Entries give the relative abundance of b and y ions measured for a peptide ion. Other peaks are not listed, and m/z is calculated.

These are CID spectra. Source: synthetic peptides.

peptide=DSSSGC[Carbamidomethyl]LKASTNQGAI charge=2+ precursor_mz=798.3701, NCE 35
mz 260.160; abundance 1; label y3
mz 290.098; abundance 1; label b3
mz 377.130; abundance 1; label b4
mz 388.219; abundance 6; label y4
mz 418.184; abundance 1; label b8²⁺
mz 434.152; abundance 1; label b5
mz 445.241; abundance 1; label y9²⁺
mz 497.219; abundance 1; label b10²⁺
mz 502.262; abundance 9; label y5
mz 581.798; abundance 1; label y11²⁺
mz 594.182; abundance 5; label b6
mz 603.310; abundance 12; label y6
mz 604.764; abundance 5; label b12²⁺
mz 610.309; abundance 1; label y12²⁺
mz 653.825; abundance 8; label y13²⁺
mz 668.794; abundance 21; label b13²⁺
mz 690.342; abundance 14; label y7
mz 697.304; abundance 25; label b14²⁺
mz 697.341; abundance 25; label y14²⁺
mz 707.266; abundance 32; label b7
mz 732.823; abundance 100; label b15²⁺
mz 740.857; abundance 6; label y15²⁺
mz 761.379; abundance 16; label y8
mz 835.361; abundance 15; label b8
mz 889.474; abundance 21; label y9
mz 906.399; abundance 24; label b9
mz 993.431; abundance 20; label b10
mz 1002.558; abundance 7; label y10
mz 1094.478; abundance 13; label b11
mz 1162.589; abundance 3; label y11
mz 1208.521; abundance 14; label b12
mz 1219.610; abundance 4; label y12
mz 1306.642; abundance 1; label y13
mz 1336.580; abundance 11; label b13
mz 1393.601; abundance 1; label b14
mz 1393.674; abundance 1; label y14
mz 1464.638; abundance 1; label b15

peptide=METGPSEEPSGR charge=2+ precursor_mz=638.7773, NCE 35
mz 232.140; abundance 1; label y2
mz 261.090; abundance 17; label b2
mz 319.172; abundance 2; label y3
mz 337.659; abundance 1; label y6²⁺
mz 362.138; abundance 11; label b3
mz 381.175; abundance 1; label y7²⁺
mz 416.225; abundance 47; label y4
mz 419.159; abundance 8; label b4
mz 429.701; abundance 27; label y8²⁺
mz 458.212; abundance 5; label y9²⁺
mz 508.736; abundance 100; label y10²⁺
mz 516.212; abundance 1; label b5
mz 545.268; abundance 35; label y5
mz 573.257; abundance 6; label y11²⁺
mz 603.244; abundance 3; label b6
mz 674.310; abundance 10; label y6
mz 732.287; abundance 10; label b7
mz 761.342; abundance 5; label y7
mz 858.395; abundance 46; label y8
mz 861.329; abundance 18; label b8
mz 915.417; abundance 39; label y9
mz 958.382; abundance 1; label b9
mz 1016.464; abundance 49; label y10
mz 1045.414; abundance 1; label b10
mz 1102.436; abundance 1; label b11
mz 1145.507; abundance 3; label y11

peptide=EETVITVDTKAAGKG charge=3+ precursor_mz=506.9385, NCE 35
mz 202.119; abundance 1; label y5²⁺
mz 204.134; abundance 1; label y2
mz 259.092; abundance 1; label b2
mz 261.156; abundance 2; label y3
mz 266.166; abundance 1; label y6²⁺
mz 316.690; abundance 3; label y7²⁺
mz 332.193; abundance 2; label y4
mz 360.140; abundance 1; label b3
mz 374.203; abundance 8; label y8²⁺
mz 403.230; abundance 3; label y5
mz 423.738; abundance 20; label y9²⁺
mz 459.209; abundance 1; label b4
mz 474.261; abundance 100; label y10²⁺
mz 530.803; abundance 85; label y11²⁺
mz 531.325; abundance 53; label y6
mz 572.293; abundance 1; label b5
mz 580.338; abundance 11; label y12²⁺
mz 594.311; abundance 1; label b11²⁺
mz 630.862; abundance 14; label y13²⁺
mz 632.373; abundance 4; label y7
mz 658.341; abundance 1; label b13²⁺
mz 695.383; abundance 1; label y14²⁺
mz 722.388; abundance 6; label b14²⁺
mz 747.400; abundance 1; label y8
mz 772.409; abundance 1; label b7
mz 846.468; abundance 1; label y9
mz 887.436; abundance 1; label b8
mz 947.516; abundance 1; label y10
mz 988.483; abundance 1; label b9
mz 1060.600; abundance 1; label y11

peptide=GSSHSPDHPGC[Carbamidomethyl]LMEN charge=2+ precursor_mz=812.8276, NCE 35
mz 232.093; abundance 1; label b3
mz 262.103; abundance 3; label y2
mz 369.152; abundance 15; label b4
mz 393.144; abundance 6; label y3
mz 403.165; abundance 2; label b8²⁺
mz 451.691; abundance 1; label b9²⁺
mz 456.184; abundance 47; label b5
mz 480.202; abundance 1; label b10²⁺
mz 506.228; abundance 5; label y4
mz 553.237; abundance 2; label b6
mz 560.217; abundance 10; label b11²⁺
mz 585.239; abundance 1; label y10²⁺
mz 628.755; abundance 2; label y11²⁺
mz 666.259; abundance 7; label y5
mz 668.263; abundance 39; label b7
mz 697.285; abundance 21; label y12²⁺
mz 723.280; abundance 13; label y6
mz 805.322; abundance 100; label b8
mz 820.333; abundance 59; label y7
mz 902.375; abundance 3; label b9
mz 957.392; abundance 30; label y8
mz 959.397; abundance 9; label b10
mz 1072.419; abundance 3; label y9
mz 1119.427; abundance 10; label b11
mz 1169.471; abundance 86; label y10
mz 1232.511; abundance 19; label b12
mz 1256.503; abundance 49; label y11
mz 1363.552; abundance 11; label b13
mz 1393.562; abundance 1; label y12
mz 1480.594; abundance 1; label y13
mz 1492.594; abundance 1; label b14

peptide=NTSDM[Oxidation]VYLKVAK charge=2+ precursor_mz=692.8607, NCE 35
mz 216.098; abundance 6; label b2
mz 218.150; abundance 7; label y2
mz 303.130; abundance 5; label b3
mz 317.218; abundance 19; label y3
mz 361.234; abundance 1; label y6²⁺
mz 410.768; abundance 2; label y7²⁺
mz 418.157; abundance 8; label b4
mz 445.313; abundance 30; label y4
mz 484.286; abundance 14; label y8²⁺
mz 541.799; abundance 6; label y9²⁺
mz 558.397; abundance 20; label y5
mz 565.192; abundance 14; label b5
mz 584.289; abundance 6; label b10²⁺
mz 585.315; abundance 100; label y10²⁺
mz 635.839; abundance 48; label y11²⁺
mz 664.261; abundance 19; label b6
mz 721.461; abundance 32; label y6
mz 820.529; abundance 17; label y7
mz 827.324; abundance 7; label b7
mz 940.408; abundance 20; label b8
mz 967.565; abundance 35; label y8
mz 1068.503; abundance 6; label b9
mz 1082.591; abundance 26; label y9
mz 1167.571; abundance 24; label b10
mz 1169.623; abundance 37; label y10
mz 1238.609; abundance 29; label b11

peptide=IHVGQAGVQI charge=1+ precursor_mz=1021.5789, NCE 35
mz 350.219; abundance 5; label b3
mz 359.229; abundance 1; label y3
mz 407.240; abundance 2; label b4
mz 416.250; abundance 1; label y4
mz 487.287; abundance 4; label y5
mz 535.299; abundance 13; label b5
mz 606.336; abundance 26; label b6
mz 615.346; abundance 2; label y6
mz 663.357; abundance 17; label b7
mz 672.367; abundance 7; label y7
mz 762.426; abundance 100; label b8
mz 771.436; abundance 23; label y8
mz 890.484; abundance 79; label b9
mz 908.495; abundance 15; label y9

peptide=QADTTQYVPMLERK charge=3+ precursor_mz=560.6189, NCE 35
mz 200.103; abundance 3; label b2
mz 273.174; abundance 2; label y4²⁺
mz 303.214; abundance 12; label y2
mz 315.130; abundance 3; label b3
mz 387.221; abundance 100; label y6²⁺
mz 416.178; abundance 3; label b4
mz 432.257; abundance 6; label y3
mz 436.755; abundance 17; label y7²⁺
mz 517.225; abundance 7; label b5
mz 518.286; abundance 36; label y8²⁺
mz 545.341; abundance 15; label y4
mz 582.316; abundance 66; label y9²⁺
mz 632.840; abundance 87; label y10²⁺
mz 645.284; abundance 5; label b6
mz 676.381; abundance 4; label y5
mz 683.363; abundance 31; label y11²⁺
mz 740.877; abundance 75; label y12²⁺
mz 767.372; abundance 6; label b13²⁺
mz 773.434; abundance 65; label y6
mz 776.395; abundance 9; label y13²⁺
mz 808.347; abundance 3; label b7
mz 872.502; abundance 3; label y7
mz 907.416; abundance 6; label b8
mz 1004.468; abundance 1; label b9
mz 1035.566; abundance 1; label y8
mz 1135.509; abundance 1; label b10

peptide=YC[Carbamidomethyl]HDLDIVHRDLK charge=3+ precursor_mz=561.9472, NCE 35
mz 188.116; abundance 1; label y3²⁺
mz 231.084; abundance 1; label b3²⁺
mz 260.197; abundance 24; label y2
mz 266.166; abundance 1; label y4²⁺
mz 324.101; abundance 8; label b2
mz 334.696; abundance 2; label y5²⁺
mz 345.139; abundance 1; label b5²⁺
mz 375.224; abundance 1; label y3
mz 384.230; abundance 1; label y6²⁺
mz 402.653; abundance 1; label b6²⁺
mz 440.772; abundance 17; label y7²⁺
mz 459.195; abundance 1; label b7²⁺
mz 461.160; abundance 3; label b3
mz 498.285; abundance 1; label y8²⁺
mz 508.729; abundance 2; label b8²⁺
mz 531.325; abundance 4; label y4
mz 554.827; abundance 5; label y9²⁺
mz 576.187; abundance 3; label b4
mz 577.258; abundance 2; label b9²⁺
mz 612.341; abundance 4; label y10²⁺
mz 655.309; abundance 2; label b10²⁺
mz 668.384; abundance 5; label y5
mz 680.870; abundance 64; label y11²⁺
mz 689.271; abundance 1; label b5
mz 712.822; abundance 100; label b11²⁺
mz 760.886; abundance 7; label y12²⁺
mz 767.452; abundance 2; label y6
mz 769.364; abundance 7; label b12²⁺
mz 804.298; abundance 11; label b6
mz 880.536; abundance 1; label y7
mz 917.382; abundance 3; label b7
mz 995.563; abundance 1; label y8
mz 1016.451; abundance 2; label b8
mz 1108.647; abundance 1; label y9
mz 1153.510; abundance 1; label b9

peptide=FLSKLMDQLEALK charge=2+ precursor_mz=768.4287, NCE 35
mz 260.197; abundance 2; label y2
mz 261.160; abundance 4; label b2
mz 331.234; abundance 8; label y3
mz 348.192; abundance 5; label b3
mz 351.213; abundance 1; label y6²⁺
mz 418.223; abundance 1; label b7²⁺
mz 460.277; abundance 7; label y4
mz 474.247; abundance 1; label y8²⁺
mz 476.287; abundance 8; label b4
mz 482.252; abundance 1; label b8²⁺
mz 538.794; abundance 2; label b9²⁺
mz 573.361; abundance 7; label y5
mz 589.371; abundance 21; label b5
mz 594.836; abundance 17; label y10²⁺
mz 603.315; abundance 3; label b10²⁺
mz 638.352; abundance 70; label y11²⁺
mz 638.834; abundance 70; label b11²⁺
mz 694.895; abundance 5; label y12²⁺
mz 695.376; abundance 5; label b12²⁺
mz 701.419; abundance 100; label y6
mz 720.411; abundance 16; label b6
mz 816.446; abundance 30; label y7
mz 835.438; abundance 98; label b7
mz 947.487; abundance 68; label y8
mz 963.497; abundance 4; label b8
mz 1060.571; abundance 64; label y9
mz 1076.581; abundance 6; label b9
mz 1188.666; abundance 7; label y10
mz 1205.623; abundance 11; label b10
mz 1275.698; abundance 18; label y11
mz 1276.661; abundance 21; label b11
mz 1388.782; abundance 1; label y12
mz 1389.745; abundance 14; label b12

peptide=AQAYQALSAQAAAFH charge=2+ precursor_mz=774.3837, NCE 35
mz 271.140; abundance 8; label b3
mz 303.145; abundance 8; label y2
mz 374.182; abundance 32; label y3
mz 434.203; abundance 12; label b4
mz 445.219; abundance 19; label y4
mz 516.257; abundance 24; label y5
mz 557.786; abundance 2; label y11²⁺
mz 562.262; abundance 10; label b5
mz 633.299; abundance 19; label b6
mz 639.317; abundance 5; label y12²⁺
mz 644.315; abundance 25; label y6
mz 674.836; abundance 2; label y13²⁺
mz 715.352; abundance 43; label y7
mz 738.865; abundance 3; label y14²⁺
mz 746.383; abundance 36; label b7
mz 802.384; abundance 100; label y8
mz 833.415; abundance 19; label b8
mz 904.452; abundance 17; label b9
mz 915.468; abundance 54; label y9
mz 986.505; abundance 52; label y10
mz 1032.511; abundance 14; label b10
mz 1103.548; abundance 17; label b11
mz 1114.564; abundance 32; label y11
mz 1174.585; abundance 35; label b12
mz 1245.622; abundance 8; label b13
mz 1277.627; abundance 17; label y12
mz 1348.664; abundance 17; label y13
mz 1392.691; abundance 6; label b14

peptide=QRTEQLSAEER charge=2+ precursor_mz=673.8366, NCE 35
mz 285.167; abundance 5; label b2
mz 296.140; abundance 1; label y5²⁺
mz 304.162; abundance 79; label y2
mz 322.162; abundance 1; label b5²⁺
mz 378.704; abundance 1; label b6²⁺
mz 386.215; abundance 2; label b3
mz 422.220; abundance 1; label b7²⁺
mz 433.204; abundance 5; label y3
mz 457.738; abundance 1; label b8²⁺
mz 481.233; abundance 2; label y8²⁺
mz 504.241; abundance 7; label y4
mz 515.257; abundance 22; label b4
mz 586.781; abundance 1; label b10²⁺
mz 591.273; abundance 22; label y5
mz 609.807; abundance 10; label y10²⁺
mz 643.316; abundance 18; label b5
mz 704.357; abundance 14; label y6
mz 756.400; abundance 10; label b6
mz 832.416; abundance 35; label y7
mz 843.432; abundance 8; label b7
mz 914.469; abundance 13; label b8
mz 961.458; abundance 9; label y8
mz 1043.512; abundance 100; label b9
mz 1062.506; abundance 30; label y9
mz 1172.554; abundance 33; label b10
mz 1218.607; abundance 1; label y10

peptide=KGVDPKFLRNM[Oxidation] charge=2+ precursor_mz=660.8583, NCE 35
mz 249.140; abundance 1; label b5²⁺
mz 280.096; abundance 2; label y2
mz 285.192; abundance 5; label b3
mz 313.187; abundance 4; label b6²⁺
mz 400.219; abundance 85; label b4
mz 436.197; abundance 2; label y3
mz 443.263; abundance 1; label b8²⁺
mz 461.252; abundance 14; label y7²⁺
mz 497.272; abundance 3; label b5
mz 518.766; abundance 1; label y8²⁺
mz 521.314; abundance 5; label b9²⁺
mz 549.281; abundance 6; label y4
mz 568.300; abundance 4; label y9²⁺
mz 578.335; abundance 15; label b10²⁺
mz 596.811; abundance 32; label y10²⁺
mz 625.367; abundance 12; label b6
mz 696.350; abundance 5; label y5
mz 772.435; abundance 2; label b7
mz 824.445; abundance 2; label y6
mz 885.519; abundance 2; label b8
mz 921.497; abundance 100; label y7
mz 1036.524; abundance 5; label y8
mz 1041.620; abundance 2; label b9
mz 1135.593; abundance 1; label y9
mz 1155.663; abundance 6; label b10
mz 1192.614; abundance 2; label y10

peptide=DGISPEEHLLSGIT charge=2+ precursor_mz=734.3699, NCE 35
mz 233.150; abundance 1; label y2
mz 286.140; abundance 1; label b3
mz 290.171; abundance 1; label y3
mz 373.172; abundance 3; label b4
mz 377.203; abundance 5; label y4
mz 433.188; abundance 1; label b8²⁺
mz 435.240; abundance 1; label y8²⁺
mz 470.225; abundance 1; label b5
mz 489.730; abundance 1; label b9²⁺
mz 490.287; abundance 1; label y5
mz 546.272; abundance 2; label b10²⁺
mz 548.288; abundance 1; label y10²⁺
mz 589.788; abundance 3; label b11²⁺
mz 591.804; abundance 3; label y11²⁺
mz 599.267; abundance 2; label b6
mz 603.371; abundance 1; label y6
mz 618.299; abundance 38; label b12²⁺
mz 648.346; abundance 1; label y12²⁺
mz 674.841; abundance 100; label b13²⁺
mz 676.856; abundance 3; label y13²⁺
mz 740.430; abundance 1; label y7
mz 865.369; abundance 1; label b8
mz 869.473; abundance 1; label y8
mz 978.453; abundance 3; label b9
mz 998.515; abundance 1; label y9
mz 1091.537; abundance 23; label b10
mz 1095.568; abundance 11; label y10
mz 1178.569; abundance 9; label b11
mz 1182.600; abundance 7; label y11
mz 1235.590; abundance 12; label b12
mz 1348.674; abundance 1; label b13

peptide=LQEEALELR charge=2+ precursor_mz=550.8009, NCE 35
mz 175.119; abundance 3; label y1
mz 242.150; abundance 30; label b2
mz 265.668; abundance 1; label y4²⁺
mz 288.203; abundance 12; label y2
mz 301.187; abundance 1; label y5²⁺
mz 365.708; abundance 1; label y6²⁺
mz 371.193; abundance 9; label b3
mz 417.246; abundance 16; label y3
mz 494.259; abundance 6; label y8²⁺
mz 500.235; abundance 6; label b4
mz 530.330; abundance 15; label y4
mz 571.272; abundance 6; label b5
mz 601.367; abundance 13; label y5
mz 684.356; abundance 7; label b6
mz 730.409; abundance 19; label y6
mz 813.399; abundance 7; label b7
mz 859.452; abundance 100; label y7
mz 926.483; abundance 4; label b8
mz 987.511; abundance 1; label y8